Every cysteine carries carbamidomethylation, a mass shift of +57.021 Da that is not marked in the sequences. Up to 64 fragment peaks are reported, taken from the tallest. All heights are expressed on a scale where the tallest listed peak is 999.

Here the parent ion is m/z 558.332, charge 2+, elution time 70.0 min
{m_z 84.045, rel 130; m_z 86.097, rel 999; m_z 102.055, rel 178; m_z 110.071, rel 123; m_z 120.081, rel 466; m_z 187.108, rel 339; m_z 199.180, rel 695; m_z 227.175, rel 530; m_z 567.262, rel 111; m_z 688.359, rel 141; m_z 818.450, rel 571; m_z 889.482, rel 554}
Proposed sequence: IIAPNSFVVR
Estimated confidence: toss-up
Observed mass: 1114.649 Da
Ion assignments:
* 818.450 = y7
* 889.482 = y8
* 227.175 = b2
* 199.180 = a2
* 86.097 = immonium L/I
* 120.081 = immonium F

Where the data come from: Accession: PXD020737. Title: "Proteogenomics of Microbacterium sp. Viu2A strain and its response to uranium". Taxon: Microbacterium sp. Proteins separated briefly by SDS-PAGE, excised as polyacrylamide bands, trypsin-digested; peptides analysed by nanoLC-MS/MS on a Q Exactive HF with a 180-min gradient. Sample details: strain: Viu2A. Enzymatic digestion was performed using trypsin. Instrument of acquisition: Q Exactive HF.